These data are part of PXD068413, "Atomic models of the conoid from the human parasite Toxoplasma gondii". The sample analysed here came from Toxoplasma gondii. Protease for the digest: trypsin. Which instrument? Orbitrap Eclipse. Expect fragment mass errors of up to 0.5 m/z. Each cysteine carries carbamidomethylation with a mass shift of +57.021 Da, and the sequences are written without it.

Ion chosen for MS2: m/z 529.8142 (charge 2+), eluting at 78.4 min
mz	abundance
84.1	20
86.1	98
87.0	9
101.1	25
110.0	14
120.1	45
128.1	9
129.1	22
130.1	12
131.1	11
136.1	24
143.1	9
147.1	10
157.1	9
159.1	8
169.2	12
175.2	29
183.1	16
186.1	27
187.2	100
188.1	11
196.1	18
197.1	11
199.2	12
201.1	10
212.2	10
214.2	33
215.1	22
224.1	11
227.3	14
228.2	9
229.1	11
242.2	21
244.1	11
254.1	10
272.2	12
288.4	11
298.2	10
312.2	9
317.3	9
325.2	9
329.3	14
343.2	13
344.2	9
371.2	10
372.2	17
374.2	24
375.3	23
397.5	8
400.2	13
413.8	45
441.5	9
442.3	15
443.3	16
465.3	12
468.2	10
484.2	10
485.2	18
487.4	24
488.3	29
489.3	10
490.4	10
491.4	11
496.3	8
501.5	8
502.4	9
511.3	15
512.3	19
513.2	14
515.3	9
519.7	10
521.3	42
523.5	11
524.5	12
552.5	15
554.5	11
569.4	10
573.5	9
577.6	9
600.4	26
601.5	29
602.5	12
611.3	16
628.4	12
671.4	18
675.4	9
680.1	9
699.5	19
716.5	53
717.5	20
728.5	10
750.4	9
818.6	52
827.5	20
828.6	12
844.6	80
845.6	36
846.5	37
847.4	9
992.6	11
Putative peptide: TLQDLLSLR
Probability correct: 0.99
Chemical formula: C46H83N13O15; Mass error: +0.6 ppm; Share of listed intensity explained: 33%; Cleavages seen: 7 of 8; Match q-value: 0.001; Neutral mass: 1057.614 Da
What each peak is: 86.1 = imm. L/I | 157.1 = y1-H2O | 175.2 = y1 | 187.2 = a2 | 215.1 = b2 | 288.4 = y2 | 325.2 = b3-H2O | 343.2 = b3 | 375.3 = y3 | 488.3 = y4 | 489.3 = y4 13C | 601.5 = y5 | 602.5 = y5 13C | 716.5 = y6 | 717.5 = y6 13C | 827.5 = y7-NH3 | 828.6 = y7-NH3 13C | 844.6 = y7 | 845.6 = y7 13C